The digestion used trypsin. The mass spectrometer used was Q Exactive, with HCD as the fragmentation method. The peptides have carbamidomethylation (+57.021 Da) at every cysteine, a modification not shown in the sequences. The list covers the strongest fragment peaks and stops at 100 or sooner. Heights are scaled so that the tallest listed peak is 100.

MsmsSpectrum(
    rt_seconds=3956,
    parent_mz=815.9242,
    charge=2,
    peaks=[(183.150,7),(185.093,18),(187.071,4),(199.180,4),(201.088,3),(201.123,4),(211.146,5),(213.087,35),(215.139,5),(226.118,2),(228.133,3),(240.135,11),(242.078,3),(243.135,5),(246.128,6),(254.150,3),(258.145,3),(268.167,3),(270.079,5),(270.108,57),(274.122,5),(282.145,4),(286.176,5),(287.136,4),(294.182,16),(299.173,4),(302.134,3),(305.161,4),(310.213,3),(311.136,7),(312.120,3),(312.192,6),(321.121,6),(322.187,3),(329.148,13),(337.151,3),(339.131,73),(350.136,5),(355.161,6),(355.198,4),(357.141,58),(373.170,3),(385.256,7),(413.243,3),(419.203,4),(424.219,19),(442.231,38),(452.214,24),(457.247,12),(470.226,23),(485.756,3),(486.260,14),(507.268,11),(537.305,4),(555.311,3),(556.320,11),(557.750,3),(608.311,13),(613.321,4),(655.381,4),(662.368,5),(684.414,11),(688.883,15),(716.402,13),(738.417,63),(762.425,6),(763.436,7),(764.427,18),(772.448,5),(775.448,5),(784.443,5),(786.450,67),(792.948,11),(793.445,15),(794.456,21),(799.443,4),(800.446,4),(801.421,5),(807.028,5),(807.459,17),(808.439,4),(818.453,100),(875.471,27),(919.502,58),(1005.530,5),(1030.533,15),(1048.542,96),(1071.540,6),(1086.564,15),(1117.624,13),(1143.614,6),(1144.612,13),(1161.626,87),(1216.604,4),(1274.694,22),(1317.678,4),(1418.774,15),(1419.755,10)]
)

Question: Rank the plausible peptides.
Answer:
- PDGSIIETPITANFR, probability 99%

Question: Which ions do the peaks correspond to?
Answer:
  322.187 y(2)+
  507.268 y(4)+
  608.311 y(5)+
  818.453 y(7)+
  919.502 y(8)+
  1048.542 y(9)+
  1161.626 y(10)+
  1418.774 y(13)+
  213.087 b(2)+
  270.108 b(3)+
  357.141 b(4)+
  470.226 b(5)+
  305.161 y(2)-NH3+
  419.203 y(3)-NH3+
  800.446 y(7)-H2O+
  801.421 y(7)-NH3+
  1030.533 y(9)-H2O+
  1143.614 y(10)-H2O+
  339.131 b(4)-H2O+
  452.214 b(5)-H2O+
  1005.530 b(10)-H2O+
  185.093 a(2)+
  329.148 a(4)+
  442.231 a(5)+
  183.150 int PI-CO
  201.123 int SI
  211.146 int PI
  215.139 int IT
  240.135 int GSI-H2O
  243.135 int IE
  258.145 int GSI
  268.167 int ITA-H2O
  286.176 int ITA
  287.136 int TAN
  294.182 int TPI-H2O
  312.192 int TPI
  373.170 int DGSI
  413.243 int TPIT

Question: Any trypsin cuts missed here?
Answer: No.